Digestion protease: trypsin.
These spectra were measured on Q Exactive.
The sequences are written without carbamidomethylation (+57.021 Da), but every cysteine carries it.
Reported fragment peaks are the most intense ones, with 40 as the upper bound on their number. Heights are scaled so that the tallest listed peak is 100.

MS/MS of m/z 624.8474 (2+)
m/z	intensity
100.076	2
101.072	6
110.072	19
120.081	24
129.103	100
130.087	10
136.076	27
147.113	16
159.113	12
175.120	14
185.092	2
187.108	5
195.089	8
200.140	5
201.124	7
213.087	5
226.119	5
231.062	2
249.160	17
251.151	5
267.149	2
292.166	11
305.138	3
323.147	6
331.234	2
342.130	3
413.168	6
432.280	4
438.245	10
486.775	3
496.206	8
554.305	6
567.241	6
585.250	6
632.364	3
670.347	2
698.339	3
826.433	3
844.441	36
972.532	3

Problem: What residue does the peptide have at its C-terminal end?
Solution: Lysine, i.e. K.

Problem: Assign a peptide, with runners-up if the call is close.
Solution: LYKPDEATALK [0.99]

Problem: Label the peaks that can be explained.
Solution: 129.10 = y1-H2O; 130.09 = y1-NH3; 136.08 = immonium Y; 147.11 = y1; 249.16 = a2; 331.23 = y3; 342.13 = int. PDE; 413.17 = int. PDEA; 432.28 = y4; 486.78 = y9++; 585.25 = int. PDEATA; 632.36 = y6; 826.43 = y8-H2O; 844.44 = y8; 972.53 = y9

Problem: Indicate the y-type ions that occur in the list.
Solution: y1, y3, y4, y6, y8 and y9.

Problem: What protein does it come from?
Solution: Multifunctional protein pyr-3 (pyr-3, Q7S8A6), residues 210 to 220.

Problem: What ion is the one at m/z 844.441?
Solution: The ion y8 gives the peak at m/z 844.441; it corresponds to the last 8 residues (PDEATALK), charge 1+.

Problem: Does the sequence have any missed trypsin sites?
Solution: Missed cleavages: none.